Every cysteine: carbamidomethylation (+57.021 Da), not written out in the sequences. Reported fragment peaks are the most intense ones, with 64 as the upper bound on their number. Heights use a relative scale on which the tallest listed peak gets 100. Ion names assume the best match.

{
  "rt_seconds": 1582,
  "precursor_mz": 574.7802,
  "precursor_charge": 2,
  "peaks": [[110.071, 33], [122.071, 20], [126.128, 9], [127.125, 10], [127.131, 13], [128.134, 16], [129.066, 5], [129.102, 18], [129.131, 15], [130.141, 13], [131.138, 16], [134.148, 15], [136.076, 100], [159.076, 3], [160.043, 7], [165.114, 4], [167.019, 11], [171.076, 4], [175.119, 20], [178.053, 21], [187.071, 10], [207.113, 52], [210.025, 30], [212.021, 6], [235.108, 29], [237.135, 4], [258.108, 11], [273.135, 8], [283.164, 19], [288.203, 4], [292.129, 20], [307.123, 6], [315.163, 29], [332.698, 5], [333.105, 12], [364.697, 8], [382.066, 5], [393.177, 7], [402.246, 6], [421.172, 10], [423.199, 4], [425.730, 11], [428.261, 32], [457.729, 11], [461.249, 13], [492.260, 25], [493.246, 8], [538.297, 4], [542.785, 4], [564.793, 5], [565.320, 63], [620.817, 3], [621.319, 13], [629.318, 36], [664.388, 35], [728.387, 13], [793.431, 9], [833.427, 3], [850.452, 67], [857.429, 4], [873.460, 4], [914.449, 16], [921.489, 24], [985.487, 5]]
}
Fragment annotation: 175.12 y1 +R; 288.20 y2 +I; 492.26 y4 +GM(+15.99); 629.32 y5 +H; 315.16 y5^2; 728.39 y6 +V; 364.70 y6^2; 857.43 y7 +E; 914.45 y8 +G; 457.73 y8^2; 985.49 y9 +A; 493.25 y9^2; 235.11 b2 +YA; 292.13 b3 +G; 421.17 b4 +E; 428.26 y4-CH4SO; 565.32 y5-CH4SO; 283.16 y5-CH4SO^2; 664.39 y6-CH4SO; 332.70 y6-CH4SO^2; 793.43 y7-CH4SO; 850.45 y8-CH4SO; 425.73 y8-CH4SO^2; 921.49 y9-CH4SO; 461.25 y9-CH4SO^2; 207.11 a2; 393.18 a4; 129.07 int AG; 159.08 int GE-CO; 187.07 int GE; 237.14 int VH; 258.11 int AGE; 423.20 int GEVH; 110.07 immonium H; 136.08 immonium Y
Peptide: YAGEVHGM(+15.99)IR [99%]
PTMs: oxidation on M8
Elemental formula: C49H77N15O15S
Calculated monoisotopic mass: 1147.5444 Da
Share of listed intensity explained: 71%
Bonds covered: 8 of 9
Source protein: Phosphatidylinositol 4-kinase alpha (Pi4ka, E9Q3L2)
Protein's organism: Mus musculus
Observed mass: 1147.546 Da

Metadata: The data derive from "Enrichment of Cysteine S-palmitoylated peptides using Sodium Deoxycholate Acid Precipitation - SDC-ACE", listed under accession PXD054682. Organisms in this study: Acyrthosiphon pisum and Mus musculus. Conditions of this sample: material: tissue membrane protein fraction (pooled TMT mix of six tissues); tmt channels: kidney, heart, brain, liver, brown adipose tissue, white adipose tissue (2 replicates each), tissue mixture; extract: SDC-ACE enriched de-palmitoylated peptides; method: TMTpro labelling, high pH RP fractionation, Orbitrap Exploris 480, HCD; fraction: high pH fraction 01. Proteins were cut into peptides with trypsin. For these spectra the fragmentation method was HCD.